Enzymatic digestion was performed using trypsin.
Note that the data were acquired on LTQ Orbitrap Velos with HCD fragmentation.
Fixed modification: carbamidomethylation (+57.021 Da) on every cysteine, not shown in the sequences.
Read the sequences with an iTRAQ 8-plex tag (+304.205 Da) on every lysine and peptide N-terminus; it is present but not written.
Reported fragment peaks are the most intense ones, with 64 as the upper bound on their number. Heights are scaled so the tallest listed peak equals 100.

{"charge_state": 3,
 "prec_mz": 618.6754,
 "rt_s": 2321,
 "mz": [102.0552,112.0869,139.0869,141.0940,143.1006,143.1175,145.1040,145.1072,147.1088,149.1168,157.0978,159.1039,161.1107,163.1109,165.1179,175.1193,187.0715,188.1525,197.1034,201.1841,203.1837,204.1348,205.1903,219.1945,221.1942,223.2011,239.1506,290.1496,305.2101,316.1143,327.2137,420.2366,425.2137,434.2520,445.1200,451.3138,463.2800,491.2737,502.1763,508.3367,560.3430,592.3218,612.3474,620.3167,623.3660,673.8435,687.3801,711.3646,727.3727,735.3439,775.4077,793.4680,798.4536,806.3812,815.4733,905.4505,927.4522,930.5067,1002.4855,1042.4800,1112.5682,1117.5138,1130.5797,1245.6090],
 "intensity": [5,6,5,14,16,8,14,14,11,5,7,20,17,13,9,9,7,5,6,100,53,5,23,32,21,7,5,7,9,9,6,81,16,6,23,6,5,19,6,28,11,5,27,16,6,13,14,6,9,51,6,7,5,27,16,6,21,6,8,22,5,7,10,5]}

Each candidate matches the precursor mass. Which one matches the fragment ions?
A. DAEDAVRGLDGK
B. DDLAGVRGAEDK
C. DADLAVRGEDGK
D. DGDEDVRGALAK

Pick A, DAEDAVRGLDGK.

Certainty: firm
Fragment matches: 420.2366 = b1+, 735.3439 = b4+, 508.3367 = y2+, 806.3812 = b5+, 491.2737 = b2+, 620.3167 = b3+, 673.8435 = b10++, 560.3430 = y8++, 305.2101 = whole tag, 316.1143 = AED internal, 793.4680 = y5+, 327.2137 = AVR internal, 623.3660 = y3+, 905.4505 = b6+, 112.0869 = imm. R-NH3, 451.3138 = y1+, 463.2800 = a2+, 102.0552 = imm. E, 592.3218 = a3+